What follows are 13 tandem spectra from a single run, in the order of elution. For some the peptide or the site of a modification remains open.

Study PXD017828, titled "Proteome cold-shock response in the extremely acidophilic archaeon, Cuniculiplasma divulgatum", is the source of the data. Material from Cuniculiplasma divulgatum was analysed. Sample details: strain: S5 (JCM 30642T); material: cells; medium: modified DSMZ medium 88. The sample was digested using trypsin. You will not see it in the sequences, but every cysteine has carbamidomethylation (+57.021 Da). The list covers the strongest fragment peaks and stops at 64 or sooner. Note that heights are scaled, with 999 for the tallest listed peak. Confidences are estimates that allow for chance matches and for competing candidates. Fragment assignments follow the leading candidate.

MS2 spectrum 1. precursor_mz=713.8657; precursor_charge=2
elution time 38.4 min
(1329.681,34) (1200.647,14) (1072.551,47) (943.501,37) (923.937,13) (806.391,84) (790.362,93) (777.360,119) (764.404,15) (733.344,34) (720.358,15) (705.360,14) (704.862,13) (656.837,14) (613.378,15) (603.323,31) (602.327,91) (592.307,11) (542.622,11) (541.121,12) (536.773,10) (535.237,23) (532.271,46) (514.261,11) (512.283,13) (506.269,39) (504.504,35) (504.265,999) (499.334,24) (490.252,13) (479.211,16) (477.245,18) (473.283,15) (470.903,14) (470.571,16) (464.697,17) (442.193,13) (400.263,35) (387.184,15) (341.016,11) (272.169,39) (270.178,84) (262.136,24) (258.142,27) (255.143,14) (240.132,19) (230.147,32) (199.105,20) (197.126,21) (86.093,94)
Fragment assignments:
272.169: y2 +PR
400.263: y3 +K
499.334: y4 +V
613.378: y5 +N
943.501: y8 +ENS
1072.551: y9 +E
536.773: y9 2+
1200.647: y10 +K
1329.681: y11 +E
464.697: b8 2+
255.143: y2-NH3
592.307: y10-NH3 2+
656.837: y11-NH3 2+
199.105: a2
704.862: precursor-H2O 2+
705.360: precursor-NH3 2+
Match: PEKEENSNVKPR, probability 90%
Mods: none
Molecular formula: C59H99N19O22
Monoisotopic mass: 1425.7212 Da
Neutral mass: 1425.717 Da
Residues whose order the peaks leave open: E5-S7, P11-R12

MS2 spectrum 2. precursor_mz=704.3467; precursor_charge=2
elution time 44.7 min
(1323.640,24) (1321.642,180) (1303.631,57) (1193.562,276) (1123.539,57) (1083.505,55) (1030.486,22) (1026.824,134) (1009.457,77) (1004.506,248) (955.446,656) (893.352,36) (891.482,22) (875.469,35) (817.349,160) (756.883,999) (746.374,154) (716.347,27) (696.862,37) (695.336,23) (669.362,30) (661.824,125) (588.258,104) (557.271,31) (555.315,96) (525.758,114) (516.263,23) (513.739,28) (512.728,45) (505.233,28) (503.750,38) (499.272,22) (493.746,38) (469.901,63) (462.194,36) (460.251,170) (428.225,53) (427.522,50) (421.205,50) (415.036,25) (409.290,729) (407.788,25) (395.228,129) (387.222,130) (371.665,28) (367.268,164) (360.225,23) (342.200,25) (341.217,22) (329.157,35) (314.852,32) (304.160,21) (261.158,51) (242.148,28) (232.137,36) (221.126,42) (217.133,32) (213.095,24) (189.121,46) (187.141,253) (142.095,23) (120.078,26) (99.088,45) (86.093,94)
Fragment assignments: -
Match: no peptide assigned
Neutral mass: 1406.679 Da

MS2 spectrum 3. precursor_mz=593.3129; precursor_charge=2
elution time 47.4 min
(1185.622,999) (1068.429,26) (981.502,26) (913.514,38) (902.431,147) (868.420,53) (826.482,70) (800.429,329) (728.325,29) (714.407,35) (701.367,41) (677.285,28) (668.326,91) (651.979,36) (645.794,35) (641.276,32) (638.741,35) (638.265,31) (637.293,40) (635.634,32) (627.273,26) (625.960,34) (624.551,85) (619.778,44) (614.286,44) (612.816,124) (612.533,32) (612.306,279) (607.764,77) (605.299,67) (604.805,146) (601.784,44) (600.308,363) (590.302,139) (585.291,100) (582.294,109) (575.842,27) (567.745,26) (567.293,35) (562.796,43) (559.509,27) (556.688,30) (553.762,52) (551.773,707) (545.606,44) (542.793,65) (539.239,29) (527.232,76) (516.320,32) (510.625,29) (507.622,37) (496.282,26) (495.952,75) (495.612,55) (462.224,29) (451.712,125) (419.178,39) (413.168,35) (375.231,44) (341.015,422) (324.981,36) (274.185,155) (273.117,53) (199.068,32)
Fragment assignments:
274.185: y2 +VR
600.308: y5 +PND
800.429: y7 +SI
913.514: y8 +L
273.117: b3 +ASN
582.294: y5-H2O
1185.622: precursor
Match: ASNLSIPNDVR, probability 30%
Neutral mass: 1184.611 Da

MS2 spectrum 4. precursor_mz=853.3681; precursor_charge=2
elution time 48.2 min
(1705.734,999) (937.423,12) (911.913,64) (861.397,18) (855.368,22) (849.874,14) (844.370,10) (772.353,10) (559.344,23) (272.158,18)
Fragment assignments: -
Match: no confident match
Neutral mass: 1704.722 Da

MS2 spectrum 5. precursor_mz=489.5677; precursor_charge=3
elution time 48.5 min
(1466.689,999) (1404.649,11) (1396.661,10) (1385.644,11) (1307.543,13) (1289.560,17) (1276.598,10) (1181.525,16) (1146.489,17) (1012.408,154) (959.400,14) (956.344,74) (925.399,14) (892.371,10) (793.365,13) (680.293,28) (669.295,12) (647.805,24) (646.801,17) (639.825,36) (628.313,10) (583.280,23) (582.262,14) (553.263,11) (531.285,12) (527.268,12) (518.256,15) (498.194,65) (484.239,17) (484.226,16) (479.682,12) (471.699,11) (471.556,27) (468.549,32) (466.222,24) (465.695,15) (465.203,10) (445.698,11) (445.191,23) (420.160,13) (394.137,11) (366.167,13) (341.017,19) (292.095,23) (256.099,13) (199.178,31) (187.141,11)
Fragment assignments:
531.285: y5
1181.525: y10
647.805: y11 2+ +I
628.313: y6-NH3
582.262: y10-H2O 2+
1276.598: y11-H2O
1466.689: precursor
Match: ATIEQLQNAGIDR plus a calcium ion in place of two protons (+37.947 Da), site not determined, probability 40%
Neutral mass: 1465.681 Da

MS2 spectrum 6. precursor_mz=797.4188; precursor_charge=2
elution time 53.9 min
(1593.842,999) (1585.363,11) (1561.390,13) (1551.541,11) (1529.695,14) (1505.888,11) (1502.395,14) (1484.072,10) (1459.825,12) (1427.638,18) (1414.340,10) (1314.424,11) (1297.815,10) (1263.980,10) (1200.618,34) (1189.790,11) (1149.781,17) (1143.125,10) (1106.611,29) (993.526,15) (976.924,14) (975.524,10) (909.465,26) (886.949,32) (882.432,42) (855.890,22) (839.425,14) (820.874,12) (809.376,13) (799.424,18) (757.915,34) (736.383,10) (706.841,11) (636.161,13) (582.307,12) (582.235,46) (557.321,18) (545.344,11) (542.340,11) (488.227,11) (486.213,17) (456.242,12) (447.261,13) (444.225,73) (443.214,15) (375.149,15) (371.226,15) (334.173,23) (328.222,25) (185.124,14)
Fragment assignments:
736.383: y6
993.526: y8 +EK
1106.611: y9 +I
375.149: b4
488.227: b5 +L
975.524: y8-H2O
1200.618: b11-NH3
Match: STDALIEKPVYTEK, probability 65%
Neutral mass: 1592.823 Da

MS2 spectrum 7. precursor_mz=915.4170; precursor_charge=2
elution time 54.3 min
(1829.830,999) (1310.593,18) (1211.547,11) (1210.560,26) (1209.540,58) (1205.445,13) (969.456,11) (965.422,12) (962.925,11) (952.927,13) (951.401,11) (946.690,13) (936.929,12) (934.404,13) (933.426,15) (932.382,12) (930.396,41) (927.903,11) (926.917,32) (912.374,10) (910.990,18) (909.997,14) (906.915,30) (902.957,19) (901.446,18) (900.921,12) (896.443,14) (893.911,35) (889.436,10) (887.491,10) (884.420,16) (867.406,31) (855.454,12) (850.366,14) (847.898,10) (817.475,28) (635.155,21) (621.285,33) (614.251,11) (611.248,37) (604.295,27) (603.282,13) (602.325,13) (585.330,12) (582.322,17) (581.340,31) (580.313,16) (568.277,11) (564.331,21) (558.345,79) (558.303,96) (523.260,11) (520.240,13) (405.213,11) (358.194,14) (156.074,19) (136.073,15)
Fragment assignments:
850.366: y7
1209.540: y10 +PVY
1310.593: y11 +T
405.213: b4
520.240: b5 +D
621.285: b6 +T
603.282: b6-H2O
906.915: precursor-NH3 2+
1829.830: precursor
Match: LGYADTPVYICEN(+0.98)GEK, probability 35%
Neutral mass: 1828.819 Da

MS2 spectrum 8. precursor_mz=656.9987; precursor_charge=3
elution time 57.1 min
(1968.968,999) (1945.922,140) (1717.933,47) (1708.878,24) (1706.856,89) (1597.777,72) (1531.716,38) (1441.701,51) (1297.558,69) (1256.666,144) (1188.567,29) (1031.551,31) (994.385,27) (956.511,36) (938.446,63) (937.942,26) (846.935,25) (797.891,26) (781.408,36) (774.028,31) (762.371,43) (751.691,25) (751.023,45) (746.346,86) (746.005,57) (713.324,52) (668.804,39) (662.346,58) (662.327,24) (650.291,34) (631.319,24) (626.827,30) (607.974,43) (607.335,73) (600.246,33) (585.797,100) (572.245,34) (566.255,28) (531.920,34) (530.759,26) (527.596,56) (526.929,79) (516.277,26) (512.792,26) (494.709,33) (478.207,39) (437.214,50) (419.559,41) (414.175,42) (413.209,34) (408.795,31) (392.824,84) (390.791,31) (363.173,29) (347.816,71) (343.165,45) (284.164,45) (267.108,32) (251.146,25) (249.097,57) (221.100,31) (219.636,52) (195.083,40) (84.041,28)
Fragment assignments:
219.636: y3 2+ +YKK
781.408: y6 +IDD
1031.551: y8 +HI
516.277: y8 2+
1256.666: y10 +PQ
846.935: y14 2+
607.974: y15 3+ +E
414.175: b3 +FEH
600.246: b5 +GE
713.324: b6 +I
938.446: b8 +PQ
1188.567: b10 +HI
1531.716: b13 +IDD
585.797: b10-H2O 2+
572.245: a5
1968.968: precursor
Match: FEHGEIPQHIIDDYKK, probability 80%
Neutral mass: 1967.974 Da

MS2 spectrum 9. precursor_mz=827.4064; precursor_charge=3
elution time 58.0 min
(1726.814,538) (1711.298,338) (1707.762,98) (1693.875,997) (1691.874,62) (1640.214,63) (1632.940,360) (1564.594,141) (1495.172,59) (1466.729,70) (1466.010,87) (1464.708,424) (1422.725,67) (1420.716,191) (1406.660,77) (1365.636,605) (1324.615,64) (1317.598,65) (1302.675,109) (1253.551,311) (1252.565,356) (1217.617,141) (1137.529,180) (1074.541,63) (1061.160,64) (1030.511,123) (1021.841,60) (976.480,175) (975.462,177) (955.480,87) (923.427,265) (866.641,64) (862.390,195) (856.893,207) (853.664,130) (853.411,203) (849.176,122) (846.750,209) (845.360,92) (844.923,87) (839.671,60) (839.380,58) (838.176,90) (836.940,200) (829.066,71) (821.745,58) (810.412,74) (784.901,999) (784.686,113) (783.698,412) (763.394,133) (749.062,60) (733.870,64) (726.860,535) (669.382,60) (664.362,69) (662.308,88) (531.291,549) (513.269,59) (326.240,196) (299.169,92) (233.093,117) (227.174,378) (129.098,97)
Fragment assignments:
662.308: y5
862.390: y7 +AE
975.462: y8 +I
1074.541: y9 +V
299.169: b3 +NAL
845.360: y7-NH3
1317.598: b12-NH3
Match: NALIENSTVYDNAVIAENCNVR picked at isotope +1, probability 55%
Neutral mass: 2479.197 Da (M+1 peak)

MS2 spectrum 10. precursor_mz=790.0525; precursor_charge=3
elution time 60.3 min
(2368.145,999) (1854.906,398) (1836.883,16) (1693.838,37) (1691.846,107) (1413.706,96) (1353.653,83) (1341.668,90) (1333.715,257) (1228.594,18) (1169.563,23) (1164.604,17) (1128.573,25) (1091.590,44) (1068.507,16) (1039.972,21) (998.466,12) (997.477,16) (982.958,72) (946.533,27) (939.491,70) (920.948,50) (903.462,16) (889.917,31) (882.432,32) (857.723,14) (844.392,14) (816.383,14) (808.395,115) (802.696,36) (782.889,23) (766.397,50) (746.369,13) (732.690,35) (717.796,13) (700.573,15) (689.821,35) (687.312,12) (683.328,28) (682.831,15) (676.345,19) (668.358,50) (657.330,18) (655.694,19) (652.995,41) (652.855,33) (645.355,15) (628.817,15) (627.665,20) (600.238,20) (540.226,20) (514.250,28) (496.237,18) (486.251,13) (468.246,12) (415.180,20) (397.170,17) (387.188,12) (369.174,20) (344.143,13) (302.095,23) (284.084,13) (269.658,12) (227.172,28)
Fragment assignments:
882.432: y8
746.369: y14 2+
1691.846: y16 +SL
1854.906: y17 +Y
302.095: b3 +EGD
415.180: b4 +L
514.250: b5 +V
997.477: b19 2+
1836.883: y17-H2O
284.084: b3-H2O
397.170: b4-H2O
496.237: b5-H2O
387.188: a4
2368.145: precursor
Match: EGDLVYSLQSSGIHSN(+0.98)GFTTVR, probability 65%
Neutral mass: 2367.136 Da

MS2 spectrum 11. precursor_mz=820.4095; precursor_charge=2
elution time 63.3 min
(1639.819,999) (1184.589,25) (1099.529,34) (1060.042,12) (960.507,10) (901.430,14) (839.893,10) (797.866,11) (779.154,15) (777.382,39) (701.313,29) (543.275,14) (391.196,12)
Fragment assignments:
701.313: y6
901.430: y8 +SI
1184.589: y11 +SPV
543.275: b6
1639.819: precursor
Match: GLIGDSPVSISELESH, probability 90%
Mods: none
Molecular formula: C70H114N18O27
Monoisotopic mass: 1638.8101 Da
Neutral mass: 1638.804 Da
Residues whose order the peaks leave open: G1-D5, P7-V8, S9-I10, S11-H16

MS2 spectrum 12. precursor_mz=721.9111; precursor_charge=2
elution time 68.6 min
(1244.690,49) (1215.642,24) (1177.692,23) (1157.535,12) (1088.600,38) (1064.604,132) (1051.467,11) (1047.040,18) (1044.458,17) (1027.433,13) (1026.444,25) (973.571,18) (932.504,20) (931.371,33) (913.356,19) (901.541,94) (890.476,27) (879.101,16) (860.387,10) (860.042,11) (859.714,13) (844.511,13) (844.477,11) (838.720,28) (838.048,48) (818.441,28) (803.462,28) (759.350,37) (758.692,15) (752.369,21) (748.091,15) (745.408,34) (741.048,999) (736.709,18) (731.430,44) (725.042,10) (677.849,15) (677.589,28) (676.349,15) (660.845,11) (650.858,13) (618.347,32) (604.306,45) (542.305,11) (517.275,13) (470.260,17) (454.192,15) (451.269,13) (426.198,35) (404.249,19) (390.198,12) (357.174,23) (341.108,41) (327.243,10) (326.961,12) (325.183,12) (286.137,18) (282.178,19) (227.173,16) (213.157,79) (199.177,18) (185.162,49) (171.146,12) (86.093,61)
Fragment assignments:
803.462: y7
973.571: y9 +GI
1088.600: y10 +N(+0.98)
1244.690: y12 +GV
470.260: b5
Match: VVGVN(+0.98)GISLSELVR, probability 40%
Neutral mass: 1441.808 Da

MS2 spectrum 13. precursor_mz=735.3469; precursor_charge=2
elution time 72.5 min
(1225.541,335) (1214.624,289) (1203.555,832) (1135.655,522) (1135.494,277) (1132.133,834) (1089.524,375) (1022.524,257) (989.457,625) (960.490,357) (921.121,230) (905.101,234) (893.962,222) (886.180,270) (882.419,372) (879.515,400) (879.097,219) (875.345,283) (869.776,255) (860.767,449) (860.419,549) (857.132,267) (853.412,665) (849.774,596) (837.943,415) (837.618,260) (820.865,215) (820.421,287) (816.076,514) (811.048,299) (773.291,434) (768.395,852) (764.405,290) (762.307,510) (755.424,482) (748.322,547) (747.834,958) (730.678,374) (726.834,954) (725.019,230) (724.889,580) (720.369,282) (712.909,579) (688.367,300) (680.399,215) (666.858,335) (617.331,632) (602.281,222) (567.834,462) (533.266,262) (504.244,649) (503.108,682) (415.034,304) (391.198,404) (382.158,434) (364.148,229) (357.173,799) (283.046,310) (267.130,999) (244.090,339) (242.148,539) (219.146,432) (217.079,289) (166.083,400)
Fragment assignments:
166.083: y1 +F
267.130: y2 +T
382.158: y3 +D
242.148: b2 +IQ
357.173: b3 +D
504.244: b4 +F
617.331: b5 +L
860.419: b7 +DQ
989.457: b8 +E
1203.555: b10 +VD
364.148: y3-H2O
726.834: precursor-NH3 2+
Match: IQDFLDQEVDTF, probability 99%
Mods: none
Molecular formula: C66H96N14O24
Monoisotopic mass: 1468.6722 Da
Neutral mass: 1468.679 Da
Residues whose order the peaks leave open: I1-Q2, D6-Q7